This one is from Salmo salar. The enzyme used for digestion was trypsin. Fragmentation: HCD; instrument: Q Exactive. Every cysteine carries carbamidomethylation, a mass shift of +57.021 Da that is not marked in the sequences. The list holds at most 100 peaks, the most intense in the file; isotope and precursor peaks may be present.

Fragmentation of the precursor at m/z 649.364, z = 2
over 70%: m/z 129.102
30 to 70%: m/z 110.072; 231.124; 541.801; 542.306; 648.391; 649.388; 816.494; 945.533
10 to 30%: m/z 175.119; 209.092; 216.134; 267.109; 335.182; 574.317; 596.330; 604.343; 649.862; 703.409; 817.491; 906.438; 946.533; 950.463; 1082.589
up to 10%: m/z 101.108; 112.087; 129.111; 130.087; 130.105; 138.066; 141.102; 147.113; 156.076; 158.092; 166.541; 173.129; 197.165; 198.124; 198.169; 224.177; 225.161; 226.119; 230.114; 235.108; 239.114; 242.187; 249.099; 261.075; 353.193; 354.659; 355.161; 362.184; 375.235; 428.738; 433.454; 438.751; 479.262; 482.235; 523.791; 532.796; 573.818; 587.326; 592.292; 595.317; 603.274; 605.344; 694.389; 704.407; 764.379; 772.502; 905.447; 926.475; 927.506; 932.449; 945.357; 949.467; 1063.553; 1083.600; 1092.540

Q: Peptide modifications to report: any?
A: No modifications to list.

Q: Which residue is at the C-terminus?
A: Arginine, symbol R.

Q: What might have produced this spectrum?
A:
#1 SKHELVTQLSR: 0.99

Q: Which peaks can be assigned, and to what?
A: 101.11 K immonium | 110.07 H immonium | 112.09 R-NH3 immonium | 158.09 y1-NH3 | 175.12 y1 | 198.12 b2-H2O | 216.13 b2 | 230.11 TQ internal | 239.11 HE-CO internal | 249.10 HE-H2O internal | 267.11 HE internal | 335.18 b3-H2O | 353.19 b3 | 375.24 y3 | 479.26 HELV internal | 482.24 b4 | 532.80 y9-H2O++ | 541.80 y9++ | 542.31 y9++ isotope | 595.32 b5 | 604.34 y5 | 605.34 y5 isotope | 694.39 b6 | 703.41 y6 | 704.41 y6 isotope | 816.49 y7 | 817.49 y7 isotope | 945.53 y8 | 946.53 y8 isotope | 1082.59 y9 | 1083.60 y9 isotope

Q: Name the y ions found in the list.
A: y1, y3, y5, y6, y7, y8 and y9.

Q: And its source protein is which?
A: GDH/6PGL endoplasmic bifunctional protein (LOC106582765, A0A1S3P282), residues 754 to 764; number of other genes with the same peptide: 1.

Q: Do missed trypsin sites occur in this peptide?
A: Uncut after K2; total 1.